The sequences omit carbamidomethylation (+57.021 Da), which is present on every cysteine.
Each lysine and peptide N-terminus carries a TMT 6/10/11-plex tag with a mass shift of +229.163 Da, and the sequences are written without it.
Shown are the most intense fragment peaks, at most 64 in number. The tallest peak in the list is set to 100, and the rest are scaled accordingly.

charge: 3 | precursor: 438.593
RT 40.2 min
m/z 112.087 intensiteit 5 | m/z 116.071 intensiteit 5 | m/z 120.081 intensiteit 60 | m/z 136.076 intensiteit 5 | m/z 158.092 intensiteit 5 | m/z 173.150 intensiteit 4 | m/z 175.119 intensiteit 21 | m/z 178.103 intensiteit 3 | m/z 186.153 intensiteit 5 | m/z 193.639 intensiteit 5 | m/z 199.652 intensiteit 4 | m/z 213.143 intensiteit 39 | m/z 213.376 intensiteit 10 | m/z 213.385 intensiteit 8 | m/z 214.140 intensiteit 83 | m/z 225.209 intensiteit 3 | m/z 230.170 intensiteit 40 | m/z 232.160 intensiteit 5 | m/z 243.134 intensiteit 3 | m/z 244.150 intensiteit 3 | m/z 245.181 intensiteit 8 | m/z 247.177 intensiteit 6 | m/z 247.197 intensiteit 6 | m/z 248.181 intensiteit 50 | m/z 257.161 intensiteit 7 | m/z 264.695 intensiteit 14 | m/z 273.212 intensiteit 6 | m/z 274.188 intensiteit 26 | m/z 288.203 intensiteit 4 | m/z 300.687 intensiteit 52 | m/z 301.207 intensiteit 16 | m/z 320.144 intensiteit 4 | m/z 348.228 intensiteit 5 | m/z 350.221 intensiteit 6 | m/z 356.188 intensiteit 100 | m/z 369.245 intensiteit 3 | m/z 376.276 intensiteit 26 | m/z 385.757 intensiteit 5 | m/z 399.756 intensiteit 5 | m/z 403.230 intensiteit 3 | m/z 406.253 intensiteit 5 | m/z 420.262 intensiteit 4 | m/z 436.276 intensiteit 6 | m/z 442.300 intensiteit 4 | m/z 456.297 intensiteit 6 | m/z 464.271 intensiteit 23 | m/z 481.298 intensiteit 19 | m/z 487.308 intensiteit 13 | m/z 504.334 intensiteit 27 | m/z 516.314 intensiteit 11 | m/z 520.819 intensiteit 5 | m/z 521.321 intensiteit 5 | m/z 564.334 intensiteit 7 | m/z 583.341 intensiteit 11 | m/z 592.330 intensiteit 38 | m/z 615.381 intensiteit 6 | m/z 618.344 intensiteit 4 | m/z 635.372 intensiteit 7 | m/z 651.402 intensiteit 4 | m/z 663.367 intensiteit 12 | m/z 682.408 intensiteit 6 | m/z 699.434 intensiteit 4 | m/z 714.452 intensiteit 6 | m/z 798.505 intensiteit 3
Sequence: AYQAFQK
Confidence in the match: 0.99
Modified residues: only the fixed ones; Elemental formula: C56[13C]8H98N12[15N]2O15; Calculated monoisotopic mass: 1312.7545 Da; Share of listed intensity explained: 32%; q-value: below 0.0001; Order not shown by the fragments: none
What each peak is:
m/z 120.081: immonium F
m/z 136.076: immonium Y
m/z 230.170: whole tag
m/z 273.212: a1+
m/z 301.207: b1+
m/z 376.276: y1+
m/z 436.276: a2+
m/z 464.271: b2+
m/z 487.308: y2-NH3+
m/z 504.334: y2+
m/z 564.334: a3+
m/z 592.330: b3+
m/z 635.372: a4+
m/z 651.402: y3+
m/z 663.367: b4+
Probable co-eluting peptide: RVDVVLEVR, charge 3, m/z 438.61; its peaks: y1+ 175.119, y2+ 274.188, y3+ 403.230, y4+ 516.314, y5+ 615.381, b4+ 699.434, y6+ 714.452, b5+ 798.505

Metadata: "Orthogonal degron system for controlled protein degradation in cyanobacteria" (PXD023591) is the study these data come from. The sample is from Synechococcus elongatus PCC 7942 = FACHB-805. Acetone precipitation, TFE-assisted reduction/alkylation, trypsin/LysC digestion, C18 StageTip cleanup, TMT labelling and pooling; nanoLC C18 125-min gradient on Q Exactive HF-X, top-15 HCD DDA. Sample conditions: strain: PCC 7942; method: TMT labelling, nanoLC-MS/MS Q Exactive HF-X, HCD DDA; mixed conditions: uninduced, 2 h induced, 4 h induced degron system (3 replicates each). The digesting enzyme was trypsin.